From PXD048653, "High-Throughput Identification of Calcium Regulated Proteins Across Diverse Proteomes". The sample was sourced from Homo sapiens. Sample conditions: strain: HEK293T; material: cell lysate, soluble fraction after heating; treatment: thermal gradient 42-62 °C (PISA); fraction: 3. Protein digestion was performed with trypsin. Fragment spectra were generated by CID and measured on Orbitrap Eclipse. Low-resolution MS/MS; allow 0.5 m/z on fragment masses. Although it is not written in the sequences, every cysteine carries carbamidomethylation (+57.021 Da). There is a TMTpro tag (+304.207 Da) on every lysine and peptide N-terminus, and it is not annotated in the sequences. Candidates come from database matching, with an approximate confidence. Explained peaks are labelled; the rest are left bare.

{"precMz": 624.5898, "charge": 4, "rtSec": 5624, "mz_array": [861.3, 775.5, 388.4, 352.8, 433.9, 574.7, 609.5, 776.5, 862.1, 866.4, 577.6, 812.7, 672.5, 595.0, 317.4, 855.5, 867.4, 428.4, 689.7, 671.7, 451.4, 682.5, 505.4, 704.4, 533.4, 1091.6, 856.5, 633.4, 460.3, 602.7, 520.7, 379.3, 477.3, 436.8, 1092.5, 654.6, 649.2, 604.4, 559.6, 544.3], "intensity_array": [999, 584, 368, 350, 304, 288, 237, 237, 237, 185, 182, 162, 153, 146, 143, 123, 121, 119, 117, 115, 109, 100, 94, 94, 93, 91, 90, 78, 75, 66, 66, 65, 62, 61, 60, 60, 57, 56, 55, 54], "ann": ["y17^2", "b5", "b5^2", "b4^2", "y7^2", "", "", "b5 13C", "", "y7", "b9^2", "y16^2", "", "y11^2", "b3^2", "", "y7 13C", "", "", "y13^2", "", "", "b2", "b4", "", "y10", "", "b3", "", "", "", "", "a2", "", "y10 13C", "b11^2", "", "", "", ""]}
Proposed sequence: TVQAAPPALPGPPGAPVNMYSR
Assignment confidence: high, 90%
Competing matches: nothing close
Modifications: only the fixed ones
Error: -1.0 ppm
Share of listed intensity explained: 67%
Bond coverage: 9 of 21
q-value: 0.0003
Source protein: Protein transport protein Sec16A (SEC16A, O15027)
Residues: 2163-2184
Protein's organism: Homo sapiens
Order not fixed by the main ion series: T1-V2, P7-L9, P10-G11, P13-A15, P16-R22